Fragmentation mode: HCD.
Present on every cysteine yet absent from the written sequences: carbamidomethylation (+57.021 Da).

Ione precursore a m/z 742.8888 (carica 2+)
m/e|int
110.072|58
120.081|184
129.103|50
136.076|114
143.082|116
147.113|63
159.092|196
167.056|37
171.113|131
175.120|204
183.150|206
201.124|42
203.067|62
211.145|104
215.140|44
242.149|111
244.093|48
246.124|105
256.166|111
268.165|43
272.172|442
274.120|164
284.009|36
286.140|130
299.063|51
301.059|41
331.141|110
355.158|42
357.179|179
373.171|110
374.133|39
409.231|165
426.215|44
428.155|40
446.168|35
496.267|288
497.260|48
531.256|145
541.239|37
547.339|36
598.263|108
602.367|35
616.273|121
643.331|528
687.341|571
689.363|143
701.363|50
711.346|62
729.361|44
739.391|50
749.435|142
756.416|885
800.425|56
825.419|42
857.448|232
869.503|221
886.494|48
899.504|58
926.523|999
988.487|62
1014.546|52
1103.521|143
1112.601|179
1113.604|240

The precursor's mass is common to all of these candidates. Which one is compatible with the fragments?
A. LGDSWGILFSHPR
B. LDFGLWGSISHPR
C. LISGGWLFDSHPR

The answer is A.

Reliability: 99%
What each peak is:
110.072,imm H
120.081,imm F
159.092,imm W
171.113,b2
175.120,y1
203.067,internal-DS
246.124,internal-SW-CO
272.172,y2
274.120,internal-SW
286.140,b3
331.141,internal-SWG
355.158,b4-H2O
373.171,b4
409.231,y3
446.168,internal-GDSW
496.267,y4
541.239,b5-H2O
598.263,b6-H2O
616.273,b6
643.331,y5
701.363,a7
711.346,b7-H2O
729.361,b7
739.391,y6-NH3
756.416,y6
869.503,y7
926.523,y8
1112.601,y9
1113.604,y9 isotope